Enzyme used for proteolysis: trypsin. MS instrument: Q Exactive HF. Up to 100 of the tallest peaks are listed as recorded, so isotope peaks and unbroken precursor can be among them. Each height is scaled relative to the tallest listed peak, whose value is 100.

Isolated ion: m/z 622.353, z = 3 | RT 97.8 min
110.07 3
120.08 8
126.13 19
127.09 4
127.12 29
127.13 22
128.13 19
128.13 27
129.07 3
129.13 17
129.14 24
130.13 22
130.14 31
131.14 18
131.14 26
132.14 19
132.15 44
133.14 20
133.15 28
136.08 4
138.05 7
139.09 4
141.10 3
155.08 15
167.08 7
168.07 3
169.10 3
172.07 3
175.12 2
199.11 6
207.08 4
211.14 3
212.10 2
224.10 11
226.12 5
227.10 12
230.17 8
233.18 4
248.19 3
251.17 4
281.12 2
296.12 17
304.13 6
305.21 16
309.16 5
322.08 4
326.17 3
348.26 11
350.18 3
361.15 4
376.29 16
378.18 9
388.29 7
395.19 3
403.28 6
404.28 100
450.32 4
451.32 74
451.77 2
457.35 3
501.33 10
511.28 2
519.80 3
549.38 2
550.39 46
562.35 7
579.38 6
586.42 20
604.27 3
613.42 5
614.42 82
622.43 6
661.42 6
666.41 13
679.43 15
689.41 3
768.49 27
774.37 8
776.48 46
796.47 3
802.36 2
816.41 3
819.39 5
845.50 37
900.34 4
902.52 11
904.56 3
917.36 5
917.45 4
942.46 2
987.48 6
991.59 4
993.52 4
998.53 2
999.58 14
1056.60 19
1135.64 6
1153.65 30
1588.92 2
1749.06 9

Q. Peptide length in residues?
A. Residues: 12.

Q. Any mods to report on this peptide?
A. Yep: a TMTpro tag on the N-terminus, phosphorylation on S8 and a TMTpro tag on K12.

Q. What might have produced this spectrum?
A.
- (tmtpro)-VPLPGPGS(ph)PEVK(tmtpro) (very high)

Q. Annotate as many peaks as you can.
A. 404.28: b1, 614.42: b3, 451.32: y1, 550.39: y2, 776.48: y4, 132.15: reporter ion, 845.50: y5-H3PO4, 130.14: reporter ion, 1153.65: y9-H3PO4, 127.12: reporter ion, 133.15: reporter ion, 768.49: b5, 128.13: reporter ion, 131.14: reporter ion, 129.14: reporter ion, 130.13: reporter ion, 127.13: reporter ion, 133.14: reporter ion, 586.42: a3, 128.13: reporter ion, 126.13: reporter ion, 132.14: reporter ion, 1056.60: y8-H3PO4, 131.14: reporter ion, 129.13: reporter ion, 305.21: cleaved tag, 376.29: a1, 155.08: internal PG, 679.43: y3, 999.58: y7-H3PO4, 227.10: internal PE, 902.52: y6-H3PO4, 501.33: b2, 199.11: internal PE-CO, 661.42: y3-H2O, 309.16: internal PGPG, 322.08: internal PGS(ph), 991.59: b8-H3PO4, 127.09: internal PG-CO, 326.17: internal PEV, 904.56: b7-H2O, 211.14: internal PL, 451.77: y6-H3PO4++, 212.10: internal GPG